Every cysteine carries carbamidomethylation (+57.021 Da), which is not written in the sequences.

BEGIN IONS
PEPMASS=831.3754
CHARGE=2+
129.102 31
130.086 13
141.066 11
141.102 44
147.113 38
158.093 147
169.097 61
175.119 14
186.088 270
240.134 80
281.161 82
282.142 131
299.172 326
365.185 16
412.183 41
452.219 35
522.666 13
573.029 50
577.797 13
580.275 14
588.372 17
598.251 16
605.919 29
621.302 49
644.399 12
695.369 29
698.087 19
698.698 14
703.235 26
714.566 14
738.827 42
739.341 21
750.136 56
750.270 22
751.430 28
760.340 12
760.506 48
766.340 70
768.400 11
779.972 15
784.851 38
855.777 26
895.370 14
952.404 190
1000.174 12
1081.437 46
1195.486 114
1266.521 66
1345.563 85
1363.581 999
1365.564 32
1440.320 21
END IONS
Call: NALPANEGEGEQSSMK
Conf.: 99%
Modified residues: none; Monoisotopic mass: 1660.7363 Da; Error: -0.0 ppm; Cleavages seen: 12 of 15; Residues whose order the peaks leave open: N1-A2, G10-E11, S14-M15
Marked peaks: 147.113 -> y1; 365.185 -> y3; 452.219 -> y4; 580.275 -> y5; 766.340 -> y7; 895.370 -> y8; 952.404 -> y9; 1081.437 -> y10; 1195.486 -> y11; 598.251 -> y11^2; 1266.521 -> y12; 1363.581 -> y13; 738.827 -> y14^2; 186.088 -> b2; 299.172 -> b3; 129.102 -> y1-H2O; 130.086 -> y1-NH3; 1345.563 -> y13-H2O; 281.161 -> b3-H2O; 282.142 -> b3-NH3; 158.093 -> a2; 141.102 -> internal PA-CO; 169.097 -> internal PA; 412.183 -> internal PANE

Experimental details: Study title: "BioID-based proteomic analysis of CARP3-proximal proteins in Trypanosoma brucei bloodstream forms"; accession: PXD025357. The specimen is from Trypanosoma brucei. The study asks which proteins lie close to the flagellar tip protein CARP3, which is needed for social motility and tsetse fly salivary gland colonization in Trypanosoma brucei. Experimental condition: material: cells; time: bloodstream form. Digest: trypsin. Instrument | Q Exactive. Note that fragments of known charge are reported as if singly charged.